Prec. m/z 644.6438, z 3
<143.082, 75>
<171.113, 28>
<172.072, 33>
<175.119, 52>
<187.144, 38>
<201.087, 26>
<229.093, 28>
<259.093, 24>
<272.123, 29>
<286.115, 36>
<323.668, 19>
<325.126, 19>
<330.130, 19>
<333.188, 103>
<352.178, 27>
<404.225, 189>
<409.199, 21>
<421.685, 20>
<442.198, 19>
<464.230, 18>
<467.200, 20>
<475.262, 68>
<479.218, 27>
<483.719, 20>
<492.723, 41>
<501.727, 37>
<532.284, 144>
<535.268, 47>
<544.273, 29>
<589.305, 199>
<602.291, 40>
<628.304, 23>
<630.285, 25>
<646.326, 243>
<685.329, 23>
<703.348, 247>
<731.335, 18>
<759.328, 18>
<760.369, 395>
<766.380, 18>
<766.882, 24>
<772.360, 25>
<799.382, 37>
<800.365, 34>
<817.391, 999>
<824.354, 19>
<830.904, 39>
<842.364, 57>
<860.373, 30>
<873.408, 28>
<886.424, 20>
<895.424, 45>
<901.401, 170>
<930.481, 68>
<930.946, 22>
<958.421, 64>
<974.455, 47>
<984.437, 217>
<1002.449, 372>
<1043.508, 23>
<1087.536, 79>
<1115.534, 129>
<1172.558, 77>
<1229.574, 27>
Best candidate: AAEEARGSETLGGGGGGAAGTR
P(correct): 0.99
Mods: none
Explained intensity: 89%
Organism: Mus musculus
Observed mass: 1930.910 Da
Annotation: 817.39 y11, 760.37 y10, 1002.45 b10, 703.35 y9, 646.33 y8, 984.44 b10-H2O, 589.31 y7, 404.23 y4, 901.40 b9, 532.28 y6, 1115.53 b11, 333.19 y3, 1087.54 a11, 1172.56 b12, 143.08 b2, 930.48 y12, 475.26 y5, 175.12 y1, 974.46 a10, 895.42 y20 2+, 492.72 b10-H2O 2+, 830.90 y19 2+, 799.38 y11-H2O, 501.73 b10 2+, 800.37 b19 2+, 172.07 internal GGG, 272.12 b3, 873.41 a9, 229.09 internal GGGG, 171.11 internal LG, 352.18 y9 2+, 1229.57 b13, 201.09 internal AE, 772.36 b8, 766.88 y18 2+ M+1, 259.09 internal EE, 685.33 b7, 628.30 b6, 930.95 y21 2+, 409.20 y11 2+, 886.42 y20-H2O 2+, 442.20 b9-H2O 2+, 323.67 y8 2+, 330.13 internal AEE, 766.38 y18 2+

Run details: Species: Mus musculus. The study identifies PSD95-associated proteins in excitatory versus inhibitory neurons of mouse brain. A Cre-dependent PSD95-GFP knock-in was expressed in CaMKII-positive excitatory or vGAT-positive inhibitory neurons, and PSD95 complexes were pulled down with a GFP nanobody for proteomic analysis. Sample details: genotype: PSD95-GFP knock-in, Cre in vGAT inhibitory neurons; neuron type: inhibitory; extract: GFP nanobody pull-down of PSD95 complexes. Cleaved with trypsin. These are HCD spectra acquired on LTQ.